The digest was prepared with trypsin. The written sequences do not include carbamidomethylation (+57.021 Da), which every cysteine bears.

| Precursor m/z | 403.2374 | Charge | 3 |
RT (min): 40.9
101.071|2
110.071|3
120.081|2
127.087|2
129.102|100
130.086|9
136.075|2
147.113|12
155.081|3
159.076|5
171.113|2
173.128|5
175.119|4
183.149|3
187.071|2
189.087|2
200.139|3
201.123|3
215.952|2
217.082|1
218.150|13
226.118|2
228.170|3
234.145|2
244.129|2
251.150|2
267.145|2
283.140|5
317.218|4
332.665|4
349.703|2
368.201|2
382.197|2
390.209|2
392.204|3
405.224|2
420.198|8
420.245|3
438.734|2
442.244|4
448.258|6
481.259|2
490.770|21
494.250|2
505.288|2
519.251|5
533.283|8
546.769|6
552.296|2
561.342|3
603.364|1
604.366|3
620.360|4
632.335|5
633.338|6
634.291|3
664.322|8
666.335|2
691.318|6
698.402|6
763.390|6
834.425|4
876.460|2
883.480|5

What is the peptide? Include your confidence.
VKPGQHIMVAK
Est. probability: 99%

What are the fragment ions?
imm. Q: 101.07
imm. H: 110.07
y1-18: 129.10
y1-17: 130.09
y1: 147.11
y2-18: 200.14
y2-17: 201.12
y2: 218.15
b2: 228.17
int(PGQ): 283.14
y3: 317.22
y6^2: 349.70
y7-17^2: 405.22
int(PGQH): 420.20
y8^2: 442.24
y4: 448.26
int(HIMV): 481.26
y9^2: 490.77
int(PGQHI): 533.28
y5: 561.34
int(PGQHIM): 664.32
y6: 698.40
y8: 883.48

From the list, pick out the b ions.
b2.

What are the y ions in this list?
y1, y2, y3, y4, y5, y6, y8 and y9.

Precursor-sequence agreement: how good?
By calculation the m/z is 403.2375, which means an error of -0.3 ppm.